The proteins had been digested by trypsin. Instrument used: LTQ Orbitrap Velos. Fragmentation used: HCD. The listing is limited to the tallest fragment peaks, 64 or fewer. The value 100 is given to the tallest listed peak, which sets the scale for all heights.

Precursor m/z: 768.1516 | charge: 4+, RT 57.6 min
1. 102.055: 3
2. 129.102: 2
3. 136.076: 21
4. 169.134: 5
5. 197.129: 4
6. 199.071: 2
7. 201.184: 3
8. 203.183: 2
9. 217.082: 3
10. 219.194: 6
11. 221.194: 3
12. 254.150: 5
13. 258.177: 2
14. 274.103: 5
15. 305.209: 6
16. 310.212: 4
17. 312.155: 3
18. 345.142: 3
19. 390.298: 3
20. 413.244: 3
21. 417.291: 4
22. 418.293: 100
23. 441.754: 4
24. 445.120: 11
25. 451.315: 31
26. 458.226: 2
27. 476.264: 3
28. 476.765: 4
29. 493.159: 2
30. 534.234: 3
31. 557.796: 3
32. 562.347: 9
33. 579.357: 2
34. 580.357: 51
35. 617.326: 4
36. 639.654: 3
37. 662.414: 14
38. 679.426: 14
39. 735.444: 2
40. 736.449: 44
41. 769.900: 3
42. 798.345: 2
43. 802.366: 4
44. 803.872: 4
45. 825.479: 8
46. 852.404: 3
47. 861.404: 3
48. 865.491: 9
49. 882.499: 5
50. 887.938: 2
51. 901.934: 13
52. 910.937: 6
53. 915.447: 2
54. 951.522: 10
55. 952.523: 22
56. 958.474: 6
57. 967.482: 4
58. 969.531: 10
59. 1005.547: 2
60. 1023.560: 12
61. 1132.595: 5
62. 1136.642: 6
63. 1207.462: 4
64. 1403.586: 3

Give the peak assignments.
m/z 451.32: y1
m/z 580.36: y2
m/z 679.43: y3
m/z 736.45: y4
m/z 865.49: y5
m/z 952.52: y6
m/z 476.77: y6(2+)
m/z 1023.56: y7
m/z 1136.64: y8
m/z 418.29: b1
m/z 662.41: b3
m/z 825.48: b4
m/z 882.50: b5
m/z 969.53: b6
m/z 1132.60: b7
m/z 562.35: y2-H2O
m/z 1005.55: y7-H2O
m/z 951.52: b6-H2O
m/z 390.30: a1
m/z 169.13: internal PV-CO
m/z 197.13: internal PV
m/z 199.07: internal SE-H2O
m/z 217.08: internal SE
m/z 274.10: internal SEG
m/z 310.21: internal PVI
m/z 312.16: internal DPV
m/z 345.14: internal ASEG
m/z 493.16: internal TEM[+15.9949]D
m/z 102.06: immonium E
m/z 136.08: immonium Y
m/z 305.21: whole tag

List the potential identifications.
[+304.2054]-IPFYGSYTEM[+15.9949]DPVIIASEGVEK[+304.2054]
Certainty: 99%
Could also be: none

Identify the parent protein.
Signal recognition particle subunit SRP54 (Srp54, Q6AYB5, Rattus norvegicus), residues 157 to 178.